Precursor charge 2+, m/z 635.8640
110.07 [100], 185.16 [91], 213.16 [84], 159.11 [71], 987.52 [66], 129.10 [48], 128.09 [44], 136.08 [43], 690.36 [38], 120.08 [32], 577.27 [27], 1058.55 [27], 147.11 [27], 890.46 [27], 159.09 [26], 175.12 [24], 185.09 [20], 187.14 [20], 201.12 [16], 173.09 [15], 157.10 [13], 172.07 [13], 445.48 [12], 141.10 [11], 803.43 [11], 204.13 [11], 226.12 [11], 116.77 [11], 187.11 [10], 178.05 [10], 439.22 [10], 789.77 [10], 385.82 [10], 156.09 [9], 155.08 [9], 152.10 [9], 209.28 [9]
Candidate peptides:
#1 LVAPSILELC(cam)R (prob. 99%)
Modified residues: carbamidomethylation on C10 | Monoisotopic mass: 1269.7115 Da | Order taken from the database: L1-V2, E8-C10
Explained peaks: 175.12 -> y1, 185.16 -> a2, 213.16 -> b2, 577.27 -> y4, 690.36 -> y5, 803.43 -> y6, 890.46 -> y7, 987.52 -> y8, 1058.55 -> y9

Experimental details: Protease: trypsin. For these measurements the instrument was Orbitrap Fusion. Multiply charged fragments may be listed at their singly charged m/z, since the data were charge-deconvoluted.